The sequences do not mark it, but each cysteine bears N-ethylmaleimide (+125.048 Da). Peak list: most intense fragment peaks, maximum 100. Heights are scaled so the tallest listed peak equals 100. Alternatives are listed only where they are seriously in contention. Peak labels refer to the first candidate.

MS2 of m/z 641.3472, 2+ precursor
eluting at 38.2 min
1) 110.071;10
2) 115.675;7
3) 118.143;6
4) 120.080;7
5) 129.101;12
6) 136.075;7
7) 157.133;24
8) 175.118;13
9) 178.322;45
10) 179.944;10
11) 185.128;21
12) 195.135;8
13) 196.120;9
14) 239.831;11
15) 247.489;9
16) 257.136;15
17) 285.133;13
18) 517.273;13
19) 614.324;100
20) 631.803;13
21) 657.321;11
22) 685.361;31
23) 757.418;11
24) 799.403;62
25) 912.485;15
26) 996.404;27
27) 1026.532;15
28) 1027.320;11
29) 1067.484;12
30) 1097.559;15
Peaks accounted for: 175.118 y1, 517.273 y5, 614.324 y6, 685.361 y7, 799.403 y8, 912.485 y9, 1026.532 y10, 1097.559 y11, 185.128 b2, 157.133 a2
Suggested sequence: AIANLNAPPSASR
Confidence: 99%
PTMs: none | Molecular formula: C54H92N18O18 | Theoretical neutral mass: 1280.6837 Da | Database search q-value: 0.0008 | Measured neutral mass: 1280.680 Da | Order not shown by the fragments: A1-I2, P9-S12

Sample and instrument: Species in the dataset: Yarrowia lipolytica and Rhodotorula toruloides. Sample details: strain: IFO0880; material: cells; method: label-free data-dependent acquisition, Orbitrap Fusion Lumos. Proteins were digested with trypsin. The spectra were recorded with HCD fragmentation.